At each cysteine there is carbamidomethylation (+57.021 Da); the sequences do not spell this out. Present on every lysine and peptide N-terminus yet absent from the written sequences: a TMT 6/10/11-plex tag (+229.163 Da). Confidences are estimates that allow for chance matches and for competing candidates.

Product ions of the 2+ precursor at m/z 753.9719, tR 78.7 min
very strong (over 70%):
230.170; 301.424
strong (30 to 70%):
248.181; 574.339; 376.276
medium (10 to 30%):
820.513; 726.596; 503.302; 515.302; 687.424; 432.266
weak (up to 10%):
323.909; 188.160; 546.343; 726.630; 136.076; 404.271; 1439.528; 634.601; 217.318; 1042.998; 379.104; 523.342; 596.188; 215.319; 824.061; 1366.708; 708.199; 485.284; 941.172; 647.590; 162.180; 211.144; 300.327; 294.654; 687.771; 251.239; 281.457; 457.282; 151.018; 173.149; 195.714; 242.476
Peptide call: TTAALPLSFK
Est. probability: 0.99
Modified residues: only the fixed ones; Molecular formula: C65[13C]8H121N13[15N]2O18; Theoretical neutral mass: 1505.9223 Da; Mass error: +4.6 ppm; Bonds covered: 6 of 9; Source protein: Muscarinic acetylcholine receptor M3 (Chrm3, Q9ERZ3); Protein's organism: Mus musculus; Neutral mass: 1505.929 Da; Order not shown by the fragments: T1-T2, P6-S8
Assignments: cleaved tag (230.17); y1 (376.28); a2 (404.27); b2 (432.27); b3 (503.30); y2 (523.34); a4 (546.34); b4 (574.34); b5 (687.42); y5 (820.51)

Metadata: Sample source (organism): Mus musculus. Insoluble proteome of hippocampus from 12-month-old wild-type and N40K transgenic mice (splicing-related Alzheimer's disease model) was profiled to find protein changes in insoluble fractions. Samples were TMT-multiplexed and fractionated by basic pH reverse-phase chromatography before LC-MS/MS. Sample details: run type: fraction series; material: hippocampus; time: 12 months of age; extract: RIPA-insoluble fraction (8 M urea, 2% SDS); tmt mix: wild type and N40K transgenic; fraction: 32. Cleavage enzyme: trypsin. Instrument and fragmentation method: Q Exactive HF, HCD.